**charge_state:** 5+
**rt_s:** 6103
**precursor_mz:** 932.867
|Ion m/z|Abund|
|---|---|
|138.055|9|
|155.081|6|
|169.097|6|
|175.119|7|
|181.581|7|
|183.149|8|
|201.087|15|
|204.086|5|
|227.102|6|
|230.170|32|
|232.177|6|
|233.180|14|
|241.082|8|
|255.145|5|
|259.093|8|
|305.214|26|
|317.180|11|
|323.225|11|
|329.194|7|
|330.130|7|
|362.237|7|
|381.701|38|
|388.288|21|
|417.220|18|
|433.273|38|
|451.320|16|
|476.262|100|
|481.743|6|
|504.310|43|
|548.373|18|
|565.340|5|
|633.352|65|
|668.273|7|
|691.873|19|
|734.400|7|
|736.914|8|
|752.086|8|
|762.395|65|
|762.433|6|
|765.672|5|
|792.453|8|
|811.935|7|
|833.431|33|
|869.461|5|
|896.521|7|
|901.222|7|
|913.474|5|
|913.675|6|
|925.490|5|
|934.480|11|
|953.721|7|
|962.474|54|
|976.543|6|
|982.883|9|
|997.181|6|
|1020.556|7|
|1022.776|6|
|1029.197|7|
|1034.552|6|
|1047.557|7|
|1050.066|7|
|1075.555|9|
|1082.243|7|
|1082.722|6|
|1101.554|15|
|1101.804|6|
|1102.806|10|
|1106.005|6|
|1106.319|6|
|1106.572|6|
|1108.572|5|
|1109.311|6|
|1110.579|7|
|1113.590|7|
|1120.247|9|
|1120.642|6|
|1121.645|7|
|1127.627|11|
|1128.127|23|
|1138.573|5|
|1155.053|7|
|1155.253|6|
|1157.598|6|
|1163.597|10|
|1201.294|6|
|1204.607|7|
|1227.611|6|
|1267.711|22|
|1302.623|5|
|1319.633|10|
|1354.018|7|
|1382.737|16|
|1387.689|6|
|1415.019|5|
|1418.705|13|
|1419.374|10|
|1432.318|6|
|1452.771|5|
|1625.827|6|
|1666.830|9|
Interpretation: (+304.21)-GAAEEAELEDS(+79.97)DDEEK(+304.21)PVK(+304.21)QDDFPK(+304.21)DFGPR (0.99)
Modifications: a TMTpro tag on the N-terminus, phosphorylation on S11, a TMTpro tag on K16, a TMTpro tag on K19 and a TMTpro tag on K25
Molecular formula: C175[13C]28H316N41[15N]8O72P
Share of listed intensity explained: 55%
Cleavages seen: 19 of 29
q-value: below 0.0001
From protein: Tuftelin-interacting protein 11 (TFIP11, Q9UBB9)
Observed mass: 4659.299 Da
Residues whose order the peaks leave open: S11-D12, D13-K16, P17-K19, Q20-D21, P24-D26, G28-P29
Interpreted peaks:
* 155.081 = int GP
* 175.119 = y1
* 201.087 = int AE
* 241.082 = int EE-H2O
* 255.145 = y2-NH3
* 259.093 = int EE
* 305.214 = tag ion
* 329.194 = y3
* 330.130 = int AEE
* 362.237 = b1
* 433.273 = b2
* 476.262 = y4
* 504.310 = b3
* 633.352 = b4
* 691.873 = y9 2+
* 734.400 = a5
* 752.086 = y14 3+
* 762.395 = b5
* 792.453 = int DFPK(+304.21)
* 833.431 = b6
* 934.480 = a7
* 962.474 = b7
* 1020.556 = y18 3+
* 1047.557 = a8
* 1075.555 = b8
* 1120.642 = y7
* 1121.645 = y7 isotope
* 1127.627 = y14 2+
* 1128.127 = y14 2+ isotope
* 1155.053 = b16-H3PO4 2+
* 1204.607 = b9
* 1267.711 = y8
* 1319.633 = b10
* 1382.737 = y9
* 1625.827 = y11

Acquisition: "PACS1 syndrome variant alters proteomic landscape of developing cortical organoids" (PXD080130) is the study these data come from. The sample was obtained from Homo sapiens. Conditions of this sample: material: cortical organoids. Proteins were proteolysed with trypsin. Fragmentation by HCD; spectra measured on Orbitrap Fusion Lumos.